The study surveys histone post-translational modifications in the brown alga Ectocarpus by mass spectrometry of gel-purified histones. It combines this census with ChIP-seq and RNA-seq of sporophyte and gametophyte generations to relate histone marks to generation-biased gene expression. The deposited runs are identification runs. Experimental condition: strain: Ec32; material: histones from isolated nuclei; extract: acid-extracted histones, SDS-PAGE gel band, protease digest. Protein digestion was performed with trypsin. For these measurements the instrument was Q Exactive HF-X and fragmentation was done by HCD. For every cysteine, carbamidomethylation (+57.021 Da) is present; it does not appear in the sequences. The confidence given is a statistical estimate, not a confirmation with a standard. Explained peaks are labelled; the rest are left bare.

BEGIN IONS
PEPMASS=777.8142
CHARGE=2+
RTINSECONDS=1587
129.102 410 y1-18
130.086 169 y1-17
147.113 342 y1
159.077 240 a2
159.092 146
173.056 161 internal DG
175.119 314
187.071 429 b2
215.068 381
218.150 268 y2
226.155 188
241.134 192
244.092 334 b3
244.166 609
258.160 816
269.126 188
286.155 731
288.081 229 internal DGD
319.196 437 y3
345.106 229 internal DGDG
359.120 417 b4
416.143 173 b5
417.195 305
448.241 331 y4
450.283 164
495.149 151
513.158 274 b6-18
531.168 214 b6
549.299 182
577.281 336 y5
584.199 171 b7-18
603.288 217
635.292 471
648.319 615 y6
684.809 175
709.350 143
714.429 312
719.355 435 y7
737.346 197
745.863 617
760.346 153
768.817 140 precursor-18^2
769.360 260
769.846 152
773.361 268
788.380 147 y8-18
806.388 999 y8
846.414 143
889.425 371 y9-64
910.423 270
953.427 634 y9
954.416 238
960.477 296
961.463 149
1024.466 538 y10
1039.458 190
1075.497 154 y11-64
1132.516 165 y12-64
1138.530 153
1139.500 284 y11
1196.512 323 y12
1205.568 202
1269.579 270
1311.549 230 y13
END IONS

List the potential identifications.
* ADGDGDAM[Oxidation]SAAEETAK - very high

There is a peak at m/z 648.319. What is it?
The ion observed at m/z 648.319 is y6. It represents the last 6 residues (AEETAK), charge 1+.